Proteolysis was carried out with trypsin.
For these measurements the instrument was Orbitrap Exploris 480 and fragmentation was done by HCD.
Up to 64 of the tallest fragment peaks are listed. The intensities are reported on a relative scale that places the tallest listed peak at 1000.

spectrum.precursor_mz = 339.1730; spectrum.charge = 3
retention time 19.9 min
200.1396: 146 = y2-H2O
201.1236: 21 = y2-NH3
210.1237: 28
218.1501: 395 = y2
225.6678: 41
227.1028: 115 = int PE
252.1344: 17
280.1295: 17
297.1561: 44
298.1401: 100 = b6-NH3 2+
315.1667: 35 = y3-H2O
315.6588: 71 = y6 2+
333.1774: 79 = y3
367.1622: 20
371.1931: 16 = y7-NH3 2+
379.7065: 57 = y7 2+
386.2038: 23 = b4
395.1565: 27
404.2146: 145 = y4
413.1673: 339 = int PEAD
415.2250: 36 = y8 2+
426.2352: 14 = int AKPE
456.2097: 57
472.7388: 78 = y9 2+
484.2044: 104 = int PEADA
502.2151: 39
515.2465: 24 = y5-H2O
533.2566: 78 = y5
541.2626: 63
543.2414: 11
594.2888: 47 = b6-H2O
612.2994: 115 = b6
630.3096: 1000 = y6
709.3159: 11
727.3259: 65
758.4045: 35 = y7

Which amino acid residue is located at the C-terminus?
K (lysine).

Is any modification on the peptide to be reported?
No, none to report.

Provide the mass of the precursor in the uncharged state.
Computed: 1014.497 Da. Method: (m/z − 1.00728) × 3.

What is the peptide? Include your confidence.
1. ADAKPEADAK (confidence 99%)

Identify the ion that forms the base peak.
m/z 630.3096: y6, the last 6 residues (PEADAK), charge 1+.

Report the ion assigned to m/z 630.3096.
The m/z 630.3096 peak is y6, meaning the last 6 residues (PEADAK), charge 1+.

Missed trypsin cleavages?
No, none.